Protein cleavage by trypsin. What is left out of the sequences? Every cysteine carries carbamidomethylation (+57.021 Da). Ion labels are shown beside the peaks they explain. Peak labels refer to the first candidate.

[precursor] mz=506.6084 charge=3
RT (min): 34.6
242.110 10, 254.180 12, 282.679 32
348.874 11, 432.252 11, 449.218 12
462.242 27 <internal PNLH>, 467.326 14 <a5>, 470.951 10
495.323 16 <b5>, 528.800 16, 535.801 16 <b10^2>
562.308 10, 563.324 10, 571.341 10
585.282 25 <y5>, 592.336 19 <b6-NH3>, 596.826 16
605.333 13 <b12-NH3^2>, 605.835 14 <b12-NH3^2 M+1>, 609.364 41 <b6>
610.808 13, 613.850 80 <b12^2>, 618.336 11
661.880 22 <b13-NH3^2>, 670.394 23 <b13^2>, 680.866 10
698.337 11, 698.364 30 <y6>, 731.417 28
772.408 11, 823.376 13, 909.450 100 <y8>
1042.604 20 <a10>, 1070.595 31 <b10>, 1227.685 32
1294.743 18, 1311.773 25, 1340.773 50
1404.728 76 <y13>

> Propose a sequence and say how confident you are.
LGKPVNPNLHVGIC
Confidence in the match: 0.99

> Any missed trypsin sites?
Zero.

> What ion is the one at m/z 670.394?
m/z 670.394 represents b13^2, namely the first 13 residues (LGKPVNPNLHVGI), charge 2+.

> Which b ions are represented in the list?
b5, b6, b10, b12 and b13.

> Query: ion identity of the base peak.
The signal at m/z 909.450 corresponds to y8, namely the last 8 residues (PNLHVGIC), charge 1+.